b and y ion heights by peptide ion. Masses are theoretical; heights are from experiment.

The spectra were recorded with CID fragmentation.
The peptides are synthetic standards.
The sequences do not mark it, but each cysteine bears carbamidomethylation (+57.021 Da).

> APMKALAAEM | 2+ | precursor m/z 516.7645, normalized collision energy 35
    150.058, 11 (y1)
    169.097, 4 (b2)
    250.138, 1 (b5^2)
    279.101, 22 (y2)
    300.138, 4 (b3)
    342.199, 4 (b7^2)
    350.138, 16 (y3)
    367.199, 4 (y7^2)
    377.718, 11 (b8^2)
    421.175, 29 (y4)
    428.233, 47 (b4)
    442.239, 98 (b9^2)
    481.246, 53 (y9^2)
    499.270, 17 (b5)
    534.259, 6 (y5)
    605.296, 7 (y6)
    612.354, 63 (b6)
    683.391, 51 (b7)
    733.391, 11 (y7)
    754.428, 79 (b8)
    864.432, 21 (y8)
    883.471, 100 (b9)
    961.485, 1 (y9)

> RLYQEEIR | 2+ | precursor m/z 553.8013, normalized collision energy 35
    175.119, 10 (y1)
    270.192, 2 (b2)
    281.161, 1 (b4^2)
    288.203, 77 (y2)
    345.682, 1 (b5^2)
    410.203, 1 (b6^2)
    417.246, 11 (y3)
    419.209, 1 (y6^2)
    433.256, 3 (b3)
    466.745, 1 (b7^2)
    561.314, 4 (b4)
    674.347, 3 (y5)
    690.357, 19 (b5)
    819.400, 100 (b6)
    837.410, 9 (y6)
    932.484, 14 (b7)
    950.494, 10 (y7)

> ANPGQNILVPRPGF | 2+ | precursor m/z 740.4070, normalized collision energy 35
    283.140, 1 (b3)
    320.160, 2 (y3)
    340.162, 1 (b4)
    468.220, 1 (b5)
    476.262, 2 (y4)
    570.830, 1 (y10^2)
    573.314, 100 (y5)
    580.830, 1 (b11^2)
    582.263, 1 (b6)
    599.341, 1 (y11^2)
    647.867, 90 (y12^2)
    657.867, 1 (b13^2)
    672.383, 30 (y6)
    695.347, 8 (b7)
    785.467, 16 (y7)
    808.431, 16 (b8)
    898.551, 2 (y8)
    907.500, 61 (b9)
    1004.552, 1 (b10)
    1012.594, 4 (y9)
    1140.652, 1 (y10)
    1160.653, 4 (b11)
    1197.674, 1 (y11)
    1294.727, 1 (y12)
    1314.728, 1 (b13)

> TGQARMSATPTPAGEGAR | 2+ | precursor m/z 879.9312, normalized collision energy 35
    246.156, 1 (y2)
    287.135, 5 (b3)
    303.178, 36 (y3)
    358.172, 4 (b4)
    428.220, 1 (y9^2)
    432.220, 5 (y4)
    489.242, 14 (y5)
    501.245, 2 (b10^2)
    514.262, 20 (y11^2)
    514.273, 20 (b5)
    551.769, 5 (b11^2)
    557.778, 2 (y12^2)
    560.279, 6 (y6)
    600.296, 8 (b12^2)
    623.298, 4 (y13^2)
    645.314, 6 (b6)
    657.331, 53 (y7)
    664.325, 4 (b14^2)
    732.346, 13 (b7)
    736.867, 17 (y15^2)
    757.357, 7 (b16^2)
    758.379, 11 (y8)
    800.897, 17 (y16^2)
    803.383, 23 (b8)
    829.407, 6 (y17^2)
    855.432, 100 (y9)
    904.431, 33 (b9)
    956.480, 42 (y10)
    1001.483, 3 (b10)
    1027.517, 33 (y11)
    1102.531, 43 (b11)
    1114.549, 47 (y12)
    1199.584, 4 (b12)
    1245.589, 70 (y13)
    1270.621, 17 (b13)
    1327.642, 9 (b14)
    1401.690, 3 (y14)
    1456.685, 65 (b15)
    1513.706, 4 (b16)
    1584.744, 19 (b17)

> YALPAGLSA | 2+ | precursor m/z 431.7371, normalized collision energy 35
    177.087, 36 (y2)
    235.108, 14 (b2)
    290.171, 7 (y3)
    347.193, 12 (y4)
    348.192, 71 (b3)
    418.230, 66 (y5)
    445.245, 6 (b4)
    515.282, 100 (y6)
    516.282, 30 (b5)
    573.303, 11 (b6)
    628.366, 3 (y7)
    686.387, 79 (b7)
    699.404, 1 (y8)
    773.419, 17 (b8)

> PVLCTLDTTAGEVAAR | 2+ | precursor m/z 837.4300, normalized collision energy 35
    246.156, 1 (y2)
    310.213, 12 (b3)
    317.193, 13 (y3)
    416.262, 18 (y4)
    438.233, 1 (y9^2)
    470.243, 14 (b4)
    545.304, 8 (y5)
    552.288, 1 (y11^2)
    571.291, 8 (b5)
    602.326, 54 (y6)
    673.363, 39 (y7)
    682.827, 3 (y13^2)
    684.375, 19 (b6)
    739.369, 25 (y14^2)
    774.410, 42 (y8)
    788.904, 2 (y15^2)
    799.402, 38 (b7)
    875.458, 58 (y9)
    900.450, 11 (b8)
    990.485, 100 (y10)
    1001.497, 9 (b9)
    1072.534, 13 (b10)
    1103.569, 46 (y11)
    1129.556, 4 (b11)
    1204.617, 50 (y12)
    1258.598, 13 (b12)
    1357.667, 13 (b13)
    1364.647, 40 (y13)
    1428.704, 4 (b14)
    1477.732, 25 (y14)
    1499.741, 4 (b15)
    1576.800, 1 (y15)

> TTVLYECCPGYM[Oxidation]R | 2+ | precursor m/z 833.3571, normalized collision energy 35
    302.171, 4 (b3)
    322.154, 8 (y2)
    400.165, 1 (y6^2)
    415.255, 9 (b4)
    480.180, 2 (y7^2)
    485.218, 8 (y3)
    542.239, 12 (y4)
    544.702, 2 (y8^2)
    578.318, 8 (b5)
    626.233, 9 (y9^2)
    639.292, 100 (y5)
    682.775, 31 (y10^2)
    707.361, 11 (b6)
    732.309, 18 (y11^2)
    782.833, 3 (y12^2)
    799.323, 37 (y6)
    867.392, 6 (b7)
    959.353, 50 (y7)
    1027.422, 39 (b8)
    1088.396, 70 (y8)
    1124.475, 2 (b9)
    1181.497, 6 (b10)
    1251.459, 63 (y9)
    1344.560, 12 (b11)
    1364.543, 17 (y10)
    1463.612, 1 (y11)
    1491.595, 9 (b12)

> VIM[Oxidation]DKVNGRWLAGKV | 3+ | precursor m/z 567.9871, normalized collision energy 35
    213.160, 12 (b2)
    244.166, 1 (y5^2)
    246.181, 5 (y2)
    302.162, 1 (b5^2)
    303.203, 4 (y3)
    337.205, 1 (y6^2)
    360.195, 9 (b3)
    374.240, 3 (y4)
    415.256, 3 (y7^2)
    437.229, 10 (b8^2)
    443.767, 24 (y8^2)
    475.222, 10 (b4)
    487.324, 8 (y5)
    500.788, 24 (y9^2)
    515.279, 17 (b9^2)
    550.322, 100 (y10^2)
    603.317, 6 (b5)
    608.319, 3 (b10^2)
    614.370, 31 (y11^2)
    664.861, 10 (b11^2)
    671.883, 26 (y12^2)
    673.403, 12 (y6)
    700.379, 24 (b12^2)
    702.385, 3 (b6)
    728.890, 47 (b13^2)
    745.401, 94 (y13^2)
    792.938, 73 (b14^2)
    801.943, 32 (y14^2)
    816.428, 3 (b7)
    829.504, 2 (y7)
    873.450, 2 (b8)
    886.526, 5 (y8)
    1000.569, 2 (y9)
    1029.551, 1 (b9)
    1099.637, 1 (y10)
    1227.732, 1 (y11)
    1328.714, 1 (b11)

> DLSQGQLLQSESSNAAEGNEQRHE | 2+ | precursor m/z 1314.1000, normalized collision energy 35
    441.220, 4 (y3)
    444.209, 1 (b4)
    501.230, 2 (b5)
    569.279, 15 (y4)
    629.289, 3 (b6)
    671.293, 1 (y12^2)
    698.322, 7 (y5)
    714.809, 3 (y13^2)
    742.373, 10 (b7)
    779.330, 1 (y14^2)
    812.365, 6 (y6)
    822.846, 3 (y15^2)
    855.457, 10 (b8)
    869.386, 72 (y7)
    886.875, 1 (y16^2)
    943.417, 4 (y17^2)
    983.516, 8 (b9)
    998.429, 37 (y8)
    999.959, 16 (y18^2)
    1063.989, 5 (y19^2)
    1069.466, 38 (y9)
    1070.548, 13 (b10)
    1092.499, 33 (y20^2)
    1140.503, 26 (y10)
    1156.529, 6 (y21^2)
    1172.044, 1 (b22^2)
    1200.045, 29 (y22^2)
    1240.573, 38 (b23^2)
    1254.546, 17 (y11)
    1256.587, 100 (y23^2)
    1286.622, 4 (b12)
    1341.578, 21 (y12)
    1373.654, 1 (b13)
    1428.610, 53 (y13)
    1487.697, 2 (b14)
    1557.652, 17 (y14)
    1558.734, 14 (b15)
    1629.771, 3 (b16)
    1644.684, 58 (y15)
    1758.814, 6 (b17)
    1772.743, 30 (y16)
    1815.836, 1 (b18)
    1885.827, 24 (y17)
    1929.878, 1 (b19)
    1998.911, 9 (y18)

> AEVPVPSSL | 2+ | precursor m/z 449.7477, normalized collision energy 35
    132.102, 1 (y1)
    201.087, 5 (b2)
    219.134, 4 (y2)
    300.155, 9 (b3)
    306.166, 2 (y3)
    397.208, 3 (b4)
    403.219, 85 (y4)
    496.277, 100 (b5)
    502.287, 2 (y5)
    593.329, 2 (b6)
    599.340, 17 (y6)
    680.361, 2 (b7)
    698.408, 2 (y7)
    767.393, 5 (b8)

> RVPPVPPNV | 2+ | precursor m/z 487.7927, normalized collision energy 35
    232.129, 1 (y2)
    256.177, 4 (b2)
    275.179, 1 (b5^2)
    323.705, 4 (b6^2)
    329.182, 6 (y3)
    353.230, 6 (b3)
    372.232, 4 (b7^2)
    426.235, 94 (y4)
    450.282, 2 (b4)
    525.303, 1 (y5)
    549.351, 100 (b5)
    622.356, 1 (y6)
    646.404, 3 (b6)
    719.409, 6 (y7)
    743.456, 2 (b7)
    818.477, 1 (y8)
    857.499, 3 (b8)

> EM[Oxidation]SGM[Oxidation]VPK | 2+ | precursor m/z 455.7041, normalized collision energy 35
    147.113, 5 (y1)
    244.166, 100 (y2)
    274.149, 1 (y5^2)
    277.085, 7 (b2)
    317.665, 2 (y6^2)
    343.234, 41 (y3)
    364.117, 3 (b3)
    421.139, 4 (b4)
    490.269, 5 (y4)
    547.291, 27 (y5)
    568.174, 2 (b5)
    634.323, 61 (y6)
    667.243, 4 (b6)
    764.295, 4 (b7)
    781.358, 3 (y7)

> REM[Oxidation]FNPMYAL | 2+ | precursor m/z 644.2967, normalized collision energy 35
    203.139, 3 (y2)
    286.151, 1 (b2)
    347.652, 1 (b5^2)
    366.202, 3 (y3)
    396.179, 2 (b6^2)
    433.186, 1 (b3)
    461.699, 5 (b7^2)
    497.243, 1 (y4)
    543.231, 50 (b8^2)
    578.749, 100 (b9^2)
    580.255, 4 (b4)
    594.296, 8 (y5)
    694.298, 9 (b5)
    708.339, 1 (y6)
    791.350, 1 (b6)
    855.407, 1 (y7)
    922.391, 11 (b7)
    1002.442, 1 (y8)
    1085.454, 13 (b8)
    1131.485, 1 (y9)
    1156.491, 2 (b9)